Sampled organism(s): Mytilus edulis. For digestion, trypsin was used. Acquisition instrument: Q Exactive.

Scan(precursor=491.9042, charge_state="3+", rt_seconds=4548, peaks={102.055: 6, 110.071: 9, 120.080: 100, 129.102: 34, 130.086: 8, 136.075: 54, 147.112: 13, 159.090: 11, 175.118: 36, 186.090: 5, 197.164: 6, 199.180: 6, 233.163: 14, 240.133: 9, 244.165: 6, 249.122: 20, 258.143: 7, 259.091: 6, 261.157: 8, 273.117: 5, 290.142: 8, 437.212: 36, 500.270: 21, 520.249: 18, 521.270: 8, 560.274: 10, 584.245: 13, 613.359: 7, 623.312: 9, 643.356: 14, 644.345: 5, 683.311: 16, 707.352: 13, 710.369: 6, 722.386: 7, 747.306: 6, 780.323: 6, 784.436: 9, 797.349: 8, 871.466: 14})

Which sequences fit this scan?
KEELLNYM(+15.99)FDR
Confidence in the match: almost certain
Competing matches: none found

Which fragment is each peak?
imm F: 120.080
imm Y: 136.075
y3: 437.212
y1: 175.118
b4: 500.270
y4-CH4SO: 520.249
y5-CH4SO: 683.311
y4: 584.245
b2-H2O: 240.133
y2: 290.142
y6-CH4SO: 797.349
b5: 613.359
b2: 258.143
y5: 747.306
b6-NH3: 710.369
imm E: 102.055
EE internal: 259.091
y2-NH3: 273.117

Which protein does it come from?
HM13 (MEDL_18272, A0A8S3RFK2), residues 152 to 162.

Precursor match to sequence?
The computed m/z is 491.9063; the error is therefore -4.2 ppm.

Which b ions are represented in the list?
b2, b4 and b5.